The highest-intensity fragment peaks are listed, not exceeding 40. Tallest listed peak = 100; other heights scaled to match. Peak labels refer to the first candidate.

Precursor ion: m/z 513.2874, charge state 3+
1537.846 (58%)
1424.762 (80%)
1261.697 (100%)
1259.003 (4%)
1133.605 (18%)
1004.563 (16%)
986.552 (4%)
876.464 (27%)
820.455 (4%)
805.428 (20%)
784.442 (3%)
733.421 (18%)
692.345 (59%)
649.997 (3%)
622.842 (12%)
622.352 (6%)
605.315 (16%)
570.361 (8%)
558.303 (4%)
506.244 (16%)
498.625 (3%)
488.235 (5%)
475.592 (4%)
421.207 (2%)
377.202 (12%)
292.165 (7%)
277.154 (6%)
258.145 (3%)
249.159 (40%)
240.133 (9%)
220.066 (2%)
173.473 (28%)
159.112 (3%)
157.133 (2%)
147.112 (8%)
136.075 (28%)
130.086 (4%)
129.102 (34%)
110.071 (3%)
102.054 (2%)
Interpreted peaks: [(147.112, "y1+ +K"), (377.202, "y3+ +TE"), (506.244, "y4+ +E"), (605.315, "y5+ +V"), (692.345, "y6+ +S"), (805.428, "y7+ +L"), (876.464, "y8+ +A"), (1004.563, "y9+ +K"), (1133.605, "y10+ +E"), (1261.697, "y11+ +K"), (1424.762, "y12+ +Y"), (475.592, "y12+++"), (277.154, "b2+ +LY"), (733.421, "b6+"), (129.102, "y1-H2O+"), (130.086, "y1-NH3+"), (258.145, "y2-H2O+"), (488.235, "y4-H2O+"), (986.552, "y9-H2O+"), (558.303, "y10-H2O++"), (622.352, "y11-H2O++"), (622.842, "b11-H2O++"), (249.159, "a2+"), (1537.846, "prec+"), (292.165, "internal YK"), (421.207, "internal YKE"), (102.054, "E immonium"), (136.075, "Y immonium")]
Best candidate: LYKEKALSVETEK - high, 99%
Mods: none | Formula: C69H116N16O23 | Monoisotopic mass: 1536.8399 Da | Error: +0.3 ppm | Explained intensity: 90% | Protein match: RNA-binding protein RO60 (RO60, P10155) | Position in protein: 212-224 | Protein's organism: Homo sapiens

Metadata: In terms of species, the sample is from Homo sapiens. Peptides presented by HLA-DQ8 were immunopurified from one EBV-transformed B lymphoblastoid cell line to identify linear, spliced and modified peptides. The design is a single sample split into HPLC fractions, with no comparison between conditions. Cells lysed, HLA-DQ purified with anti-DQ antibody (SPV-L3), peptides eluted with acetic acid, RP-HPLC fractionated, concatenated fractions analysed by nanoLC on Orbitrap Fusion, data-dependent acquisition. Conditions of this sample: material: B lymphoblastoid cells (EBV-transformed), HLA-DQ8 immunopurified peptides; extract: anti-HLA-DQ immunoaffinity, acid elution. Data were acquired on peptides that had not been treated with a protease. Instrument of acquisition: Orbitrap Fusion.